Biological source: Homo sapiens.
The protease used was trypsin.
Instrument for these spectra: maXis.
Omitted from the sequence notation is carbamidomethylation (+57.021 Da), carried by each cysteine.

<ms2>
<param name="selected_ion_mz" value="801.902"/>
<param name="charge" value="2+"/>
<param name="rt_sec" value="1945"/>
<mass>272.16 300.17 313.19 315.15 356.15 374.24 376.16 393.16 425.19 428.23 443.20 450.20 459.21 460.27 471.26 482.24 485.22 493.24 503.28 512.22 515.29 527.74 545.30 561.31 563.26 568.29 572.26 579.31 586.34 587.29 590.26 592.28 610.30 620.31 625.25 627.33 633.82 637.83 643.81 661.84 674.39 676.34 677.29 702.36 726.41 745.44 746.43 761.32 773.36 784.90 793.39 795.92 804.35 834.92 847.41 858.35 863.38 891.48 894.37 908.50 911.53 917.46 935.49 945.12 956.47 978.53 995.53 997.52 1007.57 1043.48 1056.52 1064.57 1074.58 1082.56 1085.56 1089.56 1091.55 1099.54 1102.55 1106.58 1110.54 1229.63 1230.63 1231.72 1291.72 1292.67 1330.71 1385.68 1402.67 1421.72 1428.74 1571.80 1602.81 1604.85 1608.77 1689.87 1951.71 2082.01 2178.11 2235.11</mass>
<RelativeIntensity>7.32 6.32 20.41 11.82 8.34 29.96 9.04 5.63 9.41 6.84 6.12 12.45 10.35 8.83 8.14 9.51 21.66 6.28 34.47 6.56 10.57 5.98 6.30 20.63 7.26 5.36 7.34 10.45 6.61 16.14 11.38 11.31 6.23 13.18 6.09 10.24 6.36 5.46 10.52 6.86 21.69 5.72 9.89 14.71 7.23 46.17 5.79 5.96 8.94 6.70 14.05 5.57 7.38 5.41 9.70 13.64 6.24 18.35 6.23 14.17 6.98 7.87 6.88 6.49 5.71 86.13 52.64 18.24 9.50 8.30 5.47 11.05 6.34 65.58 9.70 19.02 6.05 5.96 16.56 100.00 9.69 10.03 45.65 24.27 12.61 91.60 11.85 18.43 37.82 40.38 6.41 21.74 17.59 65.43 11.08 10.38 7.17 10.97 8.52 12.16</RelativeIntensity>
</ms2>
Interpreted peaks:
ion	m/z
AIS internal	272.16
b5-18	356.15
y4	561.31
b7-18	590.26
y5	674.39
b8-18	677.29
y6	745.44
p-17(2+)	793.39
b9	858.35
y7-17	891.48
y7	908.50
y8	995.53
y9-18	1064.57
y9	1082.56
y10	1229.63
Possible identities:
* ASGGTFSSYAISWVR[+14.0157] (prob. 65%)